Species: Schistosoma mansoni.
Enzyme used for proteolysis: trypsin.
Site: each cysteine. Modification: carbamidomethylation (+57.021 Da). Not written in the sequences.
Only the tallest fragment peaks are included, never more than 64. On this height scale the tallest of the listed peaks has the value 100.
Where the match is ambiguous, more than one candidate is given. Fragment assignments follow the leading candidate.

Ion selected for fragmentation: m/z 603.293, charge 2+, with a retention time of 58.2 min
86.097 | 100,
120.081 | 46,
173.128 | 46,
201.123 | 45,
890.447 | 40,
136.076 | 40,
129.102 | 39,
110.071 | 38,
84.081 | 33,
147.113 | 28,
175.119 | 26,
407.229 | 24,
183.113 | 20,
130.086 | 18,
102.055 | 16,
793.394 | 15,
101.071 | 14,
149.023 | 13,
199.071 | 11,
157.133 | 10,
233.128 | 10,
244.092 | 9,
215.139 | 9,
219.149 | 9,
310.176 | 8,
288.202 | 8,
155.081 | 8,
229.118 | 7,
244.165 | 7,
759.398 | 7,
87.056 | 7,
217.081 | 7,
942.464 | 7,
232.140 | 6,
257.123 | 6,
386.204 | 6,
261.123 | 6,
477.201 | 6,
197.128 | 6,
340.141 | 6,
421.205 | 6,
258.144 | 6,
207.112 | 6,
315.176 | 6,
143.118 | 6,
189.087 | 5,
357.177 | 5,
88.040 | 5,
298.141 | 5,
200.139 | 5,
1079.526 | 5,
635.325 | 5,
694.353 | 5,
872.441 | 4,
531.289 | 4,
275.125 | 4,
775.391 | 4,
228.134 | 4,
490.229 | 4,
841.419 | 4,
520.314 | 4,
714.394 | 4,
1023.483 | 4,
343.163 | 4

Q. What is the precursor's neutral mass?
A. Take the m/z, subtract 1.00728, multiply what remains by 2, and you get 1204.571 Da.

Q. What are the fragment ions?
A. [(175.119, "y1 +R"), (635.325, "y5"), (793.394, "y7 +GT"), (890.447, "y8 +P"), (217.081, "b2 +DT"), (775.391, "y7-H2O"), (872.441, "y8-H2O"), (199.071, "b2-H2O"), (298.141, "b3-H2O"), (88.040, "a1"), (189.087, "a2"), (87.056, "imm(N)"), (101.071, "imm(Q)"), (120.081, "imm(F)")]

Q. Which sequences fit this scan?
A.
- DTVPGTNAFQR (confidence 90%)

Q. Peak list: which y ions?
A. y1, y5, y7 and y8.

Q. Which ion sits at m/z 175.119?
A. The ion y1 accounts for m/z 175.119: the last residue (R), charge 1+.

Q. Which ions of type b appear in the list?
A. b2.

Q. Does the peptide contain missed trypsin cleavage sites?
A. Missed sites: 0.